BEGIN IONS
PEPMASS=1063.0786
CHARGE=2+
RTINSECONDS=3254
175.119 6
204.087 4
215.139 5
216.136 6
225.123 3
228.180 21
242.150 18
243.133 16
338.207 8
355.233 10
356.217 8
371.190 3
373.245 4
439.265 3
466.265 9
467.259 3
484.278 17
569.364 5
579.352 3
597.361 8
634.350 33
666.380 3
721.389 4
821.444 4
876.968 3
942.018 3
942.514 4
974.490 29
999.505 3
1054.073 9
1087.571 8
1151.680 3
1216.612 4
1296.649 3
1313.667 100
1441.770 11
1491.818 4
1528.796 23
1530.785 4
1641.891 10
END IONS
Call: ELLQLSKPELPQDGTSTLR - very high, 99%
Mods: none
Chemical formula: C92H157N25O32
Calculated mass: 2124.1426 Da
Precursor mass error: -0.0 ppm
Cleavages seen: 11 of 18
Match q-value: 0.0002
Protein match: Proenkephalin-A (PENK, P01210)
Taxon: Homo sapiens
Measured neutral mass: 2124.143 Da
Order not shown by the fragments: E1-L2, P11-D13, G14-L18
Matched peaks: 175.12 y_1 | 215.14 a_2 | 216.14 internal SK | 225.12 b_2-H2O | 242.15 internal LQ | 243.13 b_2 | 338.21 b_3-H2O | 355.23 internal LLQ | 356.22 b_3 | 466.27 b_4-H2O | 467.26 b_4-NH3 | 484.28 b_4 | 569.36 a_5 | 579.35 b_5-H2O | 597.36 b_5 | 634.35 y_6 | 666.38 b_6-H2O | 721.39 y_13²⁺ | 821.44 y_15²⁺ | 876.97 y_16-NH3²⁺ | 942.02 y_17²⁺ | 942.51 y_17²⁺ isotope | 974.49 y_9 | 1054.07 parent-H2O²⁺ | 1087.57 y_10 | 1151.68 b_10 | 1216.61 y_11 | 1296.65 y_12-NH3 | 1313.67 y_12 | 1441.77 y_13 | 1491.82 b_13 | 1528.80 y_14 | 1641.89 y_15

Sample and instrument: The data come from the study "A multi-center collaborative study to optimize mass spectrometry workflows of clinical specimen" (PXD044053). Organism of origin: Homo sapiens. Digestion enzyme: trypsin. Fragmentation by HCD.